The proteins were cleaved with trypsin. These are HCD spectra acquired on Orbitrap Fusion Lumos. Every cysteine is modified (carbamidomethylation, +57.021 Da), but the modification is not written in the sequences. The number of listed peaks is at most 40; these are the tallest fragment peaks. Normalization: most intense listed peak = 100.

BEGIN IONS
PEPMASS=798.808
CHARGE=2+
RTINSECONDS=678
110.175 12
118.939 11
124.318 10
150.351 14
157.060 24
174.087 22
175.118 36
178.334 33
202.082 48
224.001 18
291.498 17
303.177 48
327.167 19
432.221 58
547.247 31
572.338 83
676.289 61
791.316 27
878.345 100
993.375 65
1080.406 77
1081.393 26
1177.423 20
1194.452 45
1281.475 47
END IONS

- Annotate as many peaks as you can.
  175.12 = y1 +R | 303.18 = y2 +Q | 432.22 = y3 +E | 547.25 = y4 +D | 676.29 = y5 +E | 791.32 = y6 +D | 878.35 = y7 +S | 993.38 = y8 +D | 1080.41 = y9 +S | 1194.45 = y10 +N | 1281.48 = y11 +S | 202.08 = b2 +NS | 1177.42 = y10-NH3 | 174.09 = a2

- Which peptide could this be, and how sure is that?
  1. NSNSNSDSDEDEQR: 0.99

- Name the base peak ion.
  m/z 878.345 is y7: the last 7 residues (SDEDEQR), charge 1+.